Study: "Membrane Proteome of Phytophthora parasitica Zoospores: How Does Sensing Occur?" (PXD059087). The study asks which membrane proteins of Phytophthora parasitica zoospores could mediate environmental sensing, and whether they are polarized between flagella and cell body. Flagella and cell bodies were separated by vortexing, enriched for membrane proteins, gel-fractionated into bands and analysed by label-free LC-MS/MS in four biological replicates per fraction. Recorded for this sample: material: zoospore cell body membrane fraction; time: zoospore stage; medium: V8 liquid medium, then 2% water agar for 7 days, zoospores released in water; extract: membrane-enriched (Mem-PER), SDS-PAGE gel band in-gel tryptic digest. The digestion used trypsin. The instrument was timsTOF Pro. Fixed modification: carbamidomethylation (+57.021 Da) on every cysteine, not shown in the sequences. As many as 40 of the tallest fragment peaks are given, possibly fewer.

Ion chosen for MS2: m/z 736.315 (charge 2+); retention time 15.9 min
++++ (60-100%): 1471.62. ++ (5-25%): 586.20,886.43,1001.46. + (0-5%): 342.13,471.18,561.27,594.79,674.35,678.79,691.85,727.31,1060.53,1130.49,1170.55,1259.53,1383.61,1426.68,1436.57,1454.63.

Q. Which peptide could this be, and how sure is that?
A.
  DPEEDPDLEAEGR - 0.99

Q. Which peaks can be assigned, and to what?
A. b3 (342.13) | y5 (561.27) | b5 (586.20) | y6 (674.35) | y12^2 (678.79) | p-H2O^2 (727.31) | y8 (886.43) | y9 (1001.46) | y10 (1130.49) | y11 (1259.53) | p (1471.62)

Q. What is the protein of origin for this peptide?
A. Echinoderm microtubule-associated protein 6 (AM587_10013998, A0A0W8C9T7), residues 1725 to 1737; number of other genes with the same peptide: 3.

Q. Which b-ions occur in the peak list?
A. b3 and b5.